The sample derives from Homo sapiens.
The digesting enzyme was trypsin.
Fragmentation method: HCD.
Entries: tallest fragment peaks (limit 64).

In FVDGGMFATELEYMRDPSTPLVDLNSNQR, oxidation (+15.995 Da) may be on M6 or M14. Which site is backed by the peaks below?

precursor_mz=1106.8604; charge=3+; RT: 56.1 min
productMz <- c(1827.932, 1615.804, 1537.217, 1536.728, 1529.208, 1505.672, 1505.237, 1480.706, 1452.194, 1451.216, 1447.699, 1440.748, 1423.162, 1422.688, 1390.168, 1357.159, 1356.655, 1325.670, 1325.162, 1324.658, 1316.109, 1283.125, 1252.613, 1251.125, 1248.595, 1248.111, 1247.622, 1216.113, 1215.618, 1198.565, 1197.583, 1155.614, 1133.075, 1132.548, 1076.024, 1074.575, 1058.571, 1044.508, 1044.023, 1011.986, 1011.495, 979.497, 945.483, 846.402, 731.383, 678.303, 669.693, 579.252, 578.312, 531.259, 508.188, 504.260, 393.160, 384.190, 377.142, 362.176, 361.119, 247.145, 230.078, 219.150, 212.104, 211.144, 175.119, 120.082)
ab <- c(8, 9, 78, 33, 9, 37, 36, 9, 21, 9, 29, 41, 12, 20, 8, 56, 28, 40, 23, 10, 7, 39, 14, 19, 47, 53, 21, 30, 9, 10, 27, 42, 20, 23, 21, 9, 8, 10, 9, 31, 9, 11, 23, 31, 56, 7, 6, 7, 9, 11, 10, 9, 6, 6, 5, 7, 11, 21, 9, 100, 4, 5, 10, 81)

The modified residue is M14: FVDGGMFATELEYM(ox)RDPSTPLVDLNSNQR. Fits M14, not M6: y19++ at 1132.548, y22++ at 1283.125 and y23++ at 1356.655.

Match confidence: 0.99
Marked peaks:
175.119,y1 +R
504.260,y4 +SNQ
731.383,y6 +LN
846.402,y7 +D
945.483,y8 +V
1058.571,y9 +L
1155.614,y10 +P
578.312,y10++
1440.748,y13 +PST
1011.495,y17++
1076.024,y18++ +E
1132.548,y19++ +L
1247.622,y21++ +TE
1283.125,y22++ +A
1356.655,y23++ +F
1536.728,y27++
247.145,b2 +FV
362.176,b3 +D
1325.670,y12-H2O
979.497,y17-CH4SO++
1044.023,y18-CH4SO++
1251.125,y22-CH4SO++
1324.658,y23-CH4SO++
219.150,a2
211.144,int PL
230.078,int DGG
361.119,int DGGM
393.160,int GGMF
120.082,imm(F)
1325.162,y23-CH4SO++ isotope
1357.159,y23++ isotope
1537.217,y27++ isotope